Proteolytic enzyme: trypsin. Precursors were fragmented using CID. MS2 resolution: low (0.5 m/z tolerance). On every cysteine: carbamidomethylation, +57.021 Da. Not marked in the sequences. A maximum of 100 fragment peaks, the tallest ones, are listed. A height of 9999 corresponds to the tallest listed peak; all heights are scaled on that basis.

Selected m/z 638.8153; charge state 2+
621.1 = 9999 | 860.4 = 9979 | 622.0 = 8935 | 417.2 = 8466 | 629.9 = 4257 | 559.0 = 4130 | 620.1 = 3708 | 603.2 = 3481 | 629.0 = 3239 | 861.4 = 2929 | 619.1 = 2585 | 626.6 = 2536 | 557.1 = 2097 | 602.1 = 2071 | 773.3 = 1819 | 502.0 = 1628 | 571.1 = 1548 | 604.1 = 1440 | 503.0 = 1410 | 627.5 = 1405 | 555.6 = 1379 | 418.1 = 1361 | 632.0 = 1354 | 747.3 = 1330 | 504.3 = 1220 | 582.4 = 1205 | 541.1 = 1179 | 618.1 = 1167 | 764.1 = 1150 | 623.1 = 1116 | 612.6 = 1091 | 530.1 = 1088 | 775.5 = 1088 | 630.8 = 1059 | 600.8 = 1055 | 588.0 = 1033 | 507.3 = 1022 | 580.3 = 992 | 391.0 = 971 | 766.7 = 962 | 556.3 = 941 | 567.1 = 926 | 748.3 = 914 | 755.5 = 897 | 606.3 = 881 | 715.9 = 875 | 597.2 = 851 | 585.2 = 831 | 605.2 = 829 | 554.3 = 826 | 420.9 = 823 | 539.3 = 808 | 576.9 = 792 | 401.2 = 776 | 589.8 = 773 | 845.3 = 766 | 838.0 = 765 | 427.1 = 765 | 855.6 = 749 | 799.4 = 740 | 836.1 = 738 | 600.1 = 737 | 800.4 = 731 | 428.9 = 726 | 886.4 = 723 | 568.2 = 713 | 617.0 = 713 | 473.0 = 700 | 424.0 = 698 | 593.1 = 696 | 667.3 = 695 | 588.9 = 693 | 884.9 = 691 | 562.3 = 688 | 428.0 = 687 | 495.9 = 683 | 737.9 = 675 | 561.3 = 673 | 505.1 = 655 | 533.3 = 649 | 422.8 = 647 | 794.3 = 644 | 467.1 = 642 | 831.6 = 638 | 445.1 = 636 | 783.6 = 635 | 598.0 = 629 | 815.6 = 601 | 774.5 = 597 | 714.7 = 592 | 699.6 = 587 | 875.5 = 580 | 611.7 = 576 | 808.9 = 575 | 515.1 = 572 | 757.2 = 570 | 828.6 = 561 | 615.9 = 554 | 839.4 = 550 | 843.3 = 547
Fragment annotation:
- 417.2: y4
- 530.1: y5
- 773.3: y8
- 886.4: y9
- 391.0: b4
- 504.3: b5
- 561.3: b6
- 747.3: b8
- 860.4: b9
- 629.9: precursor-H2O(2+)
- 418.1: y4 M+1
- 774.5: y8 M+1
- 861.4: b9 M+1
ID: GVYAIGDAIPGPM[Oxidation] 95%
Formula: C57H89N13O18S
Monoisotopic mass: 1275.6169 Da
Bond coverage: 5 of 12
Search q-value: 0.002
Termini: one end was not made by the enzyme